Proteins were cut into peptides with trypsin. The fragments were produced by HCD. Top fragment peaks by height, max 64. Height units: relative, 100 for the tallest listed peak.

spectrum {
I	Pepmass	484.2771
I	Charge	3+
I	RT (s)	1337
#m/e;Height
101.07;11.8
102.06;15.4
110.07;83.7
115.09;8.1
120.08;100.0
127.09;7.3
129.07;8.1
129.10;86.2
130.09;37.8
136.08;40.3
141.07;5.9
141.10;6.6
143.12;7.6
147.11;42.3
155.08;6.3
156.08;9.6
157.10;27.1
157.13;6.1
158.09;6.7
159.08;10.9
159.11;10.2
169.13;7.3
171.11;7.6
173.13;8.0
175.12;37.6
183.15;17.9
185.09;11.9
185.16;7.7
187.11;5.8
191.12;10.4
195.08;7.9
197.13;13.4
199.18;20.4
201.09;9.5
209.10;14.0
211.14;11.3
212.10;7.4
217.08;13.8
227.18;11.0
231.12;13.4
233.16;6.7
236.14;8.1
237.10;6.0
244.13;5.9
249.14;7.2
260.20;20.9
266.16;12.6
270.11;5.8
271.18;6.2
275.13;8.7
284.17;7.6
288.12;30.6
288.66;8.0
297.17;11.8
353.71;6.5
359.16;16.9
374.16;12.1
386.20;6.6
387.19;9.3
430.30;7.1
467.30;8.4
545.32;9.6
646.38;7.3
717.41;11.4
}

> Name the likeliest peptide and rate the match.
KHHAFLASEAVIK
Confidence: almost certain

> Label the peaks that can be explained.
- y1, 147.11
- y2, 260.20
- y4, 430.30
- y6, 646.38
- y7, 717.41
- b2, 266.16
- y1-H2O, 129.10
- y1-NH3, 130.09
- b2-NH3, 249.14
- int(ASE-H2O), 270.11
- int(ASE), 288.12
- int(ASEA), 359.16
- int(SEAV), 387.19
- immonium E, 102.06
- immonium H, 110.07
- immonium F, 120.08

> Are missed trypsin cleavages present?
Cleavage did not occur after K1; the total is 1.